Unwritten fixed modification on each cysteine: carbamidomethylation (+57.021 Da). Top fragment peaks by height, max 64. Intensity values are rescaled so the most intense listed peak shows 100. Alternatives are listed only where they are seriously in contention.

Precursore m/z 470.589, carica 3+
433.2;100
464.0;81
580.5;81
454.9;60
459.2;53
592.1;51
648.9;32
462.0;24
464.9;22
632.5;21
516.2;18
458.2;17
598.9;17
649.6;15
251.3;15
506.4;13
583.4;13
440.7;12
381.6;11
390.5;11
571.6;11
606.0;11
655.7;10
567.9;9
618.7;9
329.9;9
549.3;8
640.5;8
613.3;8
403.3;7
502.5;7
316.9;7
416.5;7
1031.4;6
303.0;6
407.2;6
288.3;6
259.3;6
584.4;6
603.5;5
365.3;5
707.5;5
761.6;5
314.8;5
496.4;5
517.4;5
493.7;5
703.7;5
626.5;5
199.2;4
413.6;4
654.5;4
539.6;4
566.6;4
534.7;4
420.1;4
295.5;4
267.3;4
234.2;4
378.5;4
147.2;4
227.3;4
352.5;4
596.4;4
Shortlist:
1) LHKPINNSVMEK, probability 99%
Theoretical neutral mass: 1408.7497 Da
Explained intensity: 36%
Stretches of unproven order: P4-N6, N7-S8
Identified fragments: {"y11+++": 433.2, "y10++": 580.5, "y11++": 648.9, "b11++": 632.5, "y9++": 516.2, "b4-H2O": 458.2, "b2": 251.3, "y4": 506.4, "b10++": 567.9, "b9++": 502.5, "y9": 1031.4, "y3": 407.2, "y6": 707.5, "y1": 147.2}

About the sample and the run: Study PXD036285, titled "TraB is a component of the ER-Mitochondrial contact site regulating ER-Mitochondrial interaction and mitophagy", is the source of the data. Source organism: Arabidopsis thaliana. Tandem affinity purification of a tagged ER protein (VAP27-1) from Arabidopsis cell suspension cultures to find interacting proteins, including the mitochondrial TraB family protein. Sample conditions: material: cell suspension culture; strain: PSB-D. Proteolysis: trypsin. MS/MS acquired on LTQ Orbitrap Velos. Fragment masses are of low resolution, good to about 0.5 m/z.